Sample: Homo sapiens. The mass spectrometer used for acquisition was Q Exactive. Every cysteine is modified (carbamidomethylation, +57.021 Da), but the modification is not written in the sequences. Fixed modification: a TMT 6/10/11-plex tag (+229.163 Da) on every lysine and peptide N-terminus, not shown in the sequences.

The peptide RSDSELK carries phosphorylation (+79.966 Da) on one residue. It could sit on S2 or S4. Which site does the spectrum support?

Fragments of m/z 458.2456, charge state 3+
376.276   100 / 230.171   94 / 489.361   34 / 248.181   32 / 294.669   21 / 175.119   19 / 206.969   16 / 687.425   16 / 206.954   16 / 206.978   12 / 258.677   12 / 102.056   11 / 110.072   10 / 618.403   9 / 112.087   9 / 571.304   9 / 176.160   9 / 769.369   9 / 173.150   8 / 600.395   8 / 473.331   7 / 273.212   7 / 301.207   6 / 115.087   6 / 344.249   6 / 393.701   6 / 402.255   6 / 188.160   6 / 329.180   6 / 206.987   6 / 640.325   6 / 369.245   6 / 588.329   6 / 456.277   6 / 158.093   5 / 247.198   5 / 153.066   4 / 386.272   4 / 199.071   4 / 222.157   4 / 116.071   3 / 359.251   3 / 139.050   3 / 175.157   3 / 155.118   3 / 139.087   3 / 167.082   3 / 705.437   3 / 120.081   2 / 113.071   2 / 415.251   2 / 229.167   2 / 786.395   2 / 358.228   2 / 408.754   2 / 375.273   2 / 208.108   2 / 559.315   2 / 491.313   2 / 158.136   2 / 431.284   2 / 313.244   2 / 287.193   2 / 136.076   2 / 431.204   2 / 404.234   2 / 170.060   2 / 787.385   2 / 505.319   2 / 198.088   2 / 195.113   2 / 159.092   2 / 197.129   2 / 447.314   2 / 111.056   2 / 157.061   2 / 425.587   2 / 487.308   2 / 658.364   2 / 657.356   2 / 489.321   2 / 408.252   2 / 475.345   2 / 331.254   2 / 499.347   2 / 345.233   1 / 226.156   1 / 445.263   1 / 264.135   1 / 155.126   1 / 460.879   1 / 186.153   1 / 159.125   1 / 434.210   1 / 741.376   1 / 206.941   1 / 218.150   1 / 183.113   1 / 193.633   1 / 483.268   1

The location is S4: RSDS(ph)ELK. The site that agrees with b3^2+ at 294.669 and b3 at 588.329 is S4 and not S2.

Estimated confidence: almost certain
Assigned peaks: {"y1": 376.276, "y2": 489.361, "y3": 618.403, "b1": 386.272, "b3": 588.329, "b3^2+": 294.669, "y1-17": 359.251, "y3-18": 600.395, "y4-98": 687.425, "b2-17": 456.277, "b3-17": 571.304, "b4-98": 657.356, "b4-98^2+": 329.180, "b5-98": 786.395, "b5-98^2+": 393.701, "precursor-98^3+": 425.587, "imm. E": 102.056, "imm. R-17": 112.087, "whole tag": 230.171}